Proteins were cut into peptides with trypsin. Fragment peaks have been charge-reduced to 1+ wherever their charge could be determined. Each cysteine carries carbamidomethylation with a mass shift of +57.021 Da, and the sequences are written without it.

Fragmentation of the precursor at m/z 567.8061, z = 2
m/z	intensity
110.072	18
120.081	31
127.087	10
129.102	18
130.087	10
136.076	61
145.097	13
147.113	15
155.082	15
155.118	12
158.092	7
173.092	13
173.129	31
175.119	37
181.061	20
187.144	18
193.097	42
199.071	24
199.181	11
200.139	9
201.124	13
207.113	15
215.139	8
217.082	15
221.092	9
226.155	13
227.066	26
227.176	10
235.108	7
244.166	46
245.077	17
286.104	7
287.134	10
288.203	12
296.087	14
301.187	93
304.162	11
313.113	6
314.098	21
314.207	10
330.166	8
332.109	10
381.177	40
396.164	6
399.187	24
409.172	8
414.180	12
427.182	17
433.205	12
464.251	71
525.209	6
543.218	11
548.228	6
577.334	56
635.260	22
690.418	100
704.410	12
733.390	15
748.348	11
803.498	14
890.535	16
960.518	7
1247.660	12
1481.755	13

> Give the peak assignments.
127.087 -> int. GP-CO | 129.102 -> y1-H2O | 130.087 -> y1-NH3 | 136.076 -> Imm-Y | 147.113 -> y1 | 155.082 -> int. GP | 173.129 -> int. SI-CO | 193.097 -> int. YG-CO | 199.181 -> int. IL-CO | 201.124 -> int. SI | 217.082 -> a2 | 221.092 -> int. YG | 226.155 -> y2-H2O | 227.066 -> b2-H2O | 227.176 -> int. IL | 244.166 -> y2 | 245.077 -> b2 | 301.187 -> y3 | 314.098 -> b3-H2O | 314.207 -> int. SIL | 332.109 -> b3 | 427.182 -> b4-H2O | 464.251 -> y4 | 577.334 -> y5 | 690.418 -> y6 | 803.498 -> y7 | 890.535 -> y8

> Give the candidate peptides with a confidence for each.
1. EDSILLYGPK [very high]

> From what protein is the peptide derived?
phospholipase A2 (LOC118272510, A0A9R0ESY8, Spodoptera frugiperda), residues 36 to 45 (other genes whose proteins hold it: 2).

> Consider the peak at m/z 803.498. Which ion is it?
The identity of the m/z 803.498 peak is y7: the last 7 residues (ILLYGPK), charge 1+.

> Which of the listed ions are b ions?
b2 and b3.

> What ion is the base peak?
What appears at m/z 690.418 is y6, namely the last 6 residues (LLYGPK), charge 1+.